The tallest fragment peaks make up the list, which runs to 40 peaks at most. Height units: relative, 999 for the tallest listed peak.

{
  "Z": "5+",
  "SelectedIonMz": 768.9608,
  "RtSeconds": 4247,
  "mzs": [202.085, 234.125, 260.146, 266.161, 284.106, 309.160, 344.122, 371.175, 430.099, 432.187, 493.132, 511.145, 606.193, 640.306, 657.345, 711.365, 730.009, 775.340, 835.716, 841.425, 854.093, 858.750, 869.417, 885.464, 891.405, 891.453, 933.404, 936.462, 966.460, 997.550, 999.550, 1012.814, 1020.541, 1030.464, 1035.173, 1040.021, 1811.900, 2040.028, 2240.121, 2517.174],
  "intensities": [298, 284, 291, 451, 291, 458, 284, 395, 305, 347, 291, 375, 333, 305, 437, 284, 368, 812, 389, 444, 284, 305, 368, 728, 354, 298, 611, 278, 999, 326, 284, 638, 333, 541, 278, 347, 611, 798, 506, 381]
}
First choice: DNNNSNFTWTGASKYNLNGRESIINPGTAM[+15.9949]ASHKD [0.60]; anything else [0.40]
Measured neutral mass: 3839.768 Da
Peak identities: 202.085 [a2], 344.122 [b3], 640.306 [y6-CH4SO], 775.340 [y7], 933.404 [y9], 966.460 [y10-CH4SO], 1030.464 [y10]

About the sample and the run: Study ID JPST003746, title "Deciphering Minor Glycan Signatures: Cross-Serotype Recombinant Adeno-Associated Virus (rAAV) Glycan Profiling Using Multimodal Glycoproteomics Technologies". rAAV preparations enriched with Urtica dioica lectin at protein level, optionally Asp-N digested and glycopeptides re-enriched with UDA; LC-MS/MS on timsTOF fleX for glycopeptide identification. Experimental condition: organism: adeno-associated virus (recombinant vector); material: purified recombinant AAV vector preparation. For digestion, Asp-N was used. The spectra were recorded on timsTOF fleX MALDI-2.